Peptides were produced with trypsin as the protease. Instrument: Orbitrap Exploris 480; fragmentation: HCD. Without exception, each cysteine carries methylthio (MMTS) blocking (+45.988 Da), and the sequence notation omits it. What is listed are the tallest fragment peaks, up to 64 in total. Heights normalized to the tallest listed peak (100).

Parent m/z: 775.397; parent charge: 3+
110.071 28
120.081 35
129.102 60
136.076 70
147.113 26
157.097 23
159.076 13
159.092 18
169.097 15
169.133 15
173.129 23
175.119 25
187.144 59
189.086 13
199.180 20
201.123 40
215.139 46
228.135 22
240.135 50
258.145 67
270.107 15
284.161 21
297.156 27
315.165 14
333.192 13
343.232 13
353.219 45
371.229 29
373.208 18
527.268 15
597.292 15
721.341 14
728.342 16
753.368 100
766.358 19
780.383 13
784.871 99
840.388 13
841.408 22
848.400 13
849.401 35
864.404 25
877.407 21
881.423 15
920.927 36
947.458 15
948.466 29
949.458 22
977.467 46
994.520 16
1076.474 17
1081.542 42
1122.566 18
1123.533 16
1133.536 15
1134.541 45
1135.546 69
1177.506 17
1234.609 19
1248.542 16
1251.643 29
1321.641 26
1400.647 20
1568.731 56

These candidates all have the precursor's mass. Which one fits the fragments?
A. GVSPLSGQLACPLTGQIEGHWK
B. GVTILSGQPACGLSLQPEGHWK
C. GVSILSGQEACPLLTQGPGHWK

B

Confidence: probable
Identified fragments: 110.071 [imm H]; 129.102 [a2]; 147.113 [y1]; 157.097 [b2]; 159.092 [imm W]; 169.097 [PA internal]; 173.129 [VT-CO internal]; 187.144 [TI-CO internal]; 201.123 [VT internal]; 215.139 [TI internal]; 240.135 [b3-H2O]; 258.145 [b3]; 297.156 [QPA internal]; 333.192 [y2]; 343.232 [a4]; 353.219 [b4-H2O]; 371.229 [b4]; 527.268 [y4]; 753.368 [y6]; 784.871 [y14²⁺]; 840.388 [y15-NH3²⁺]; 864.404 [y7-NH3]; 877.407 [y16²⁺]; 881.423 [y7]; 920.927 [y17²⁺]; 977.467 [y18²⁺]; 994.520 [y8]; 1081.542 [y9]; 1234.609 [y11-NH3]; 1251.643 [y11]; 1400.647 [y12]; 1568.731 [y14]
Likely interfering peptide: AGVSVWVQAVEMDR (2+, m/z 773.89): 175.119 [y1]; 228.135 [b3]; 315.165 [b4]; 947.458 [y8]; 1133.536 [y9]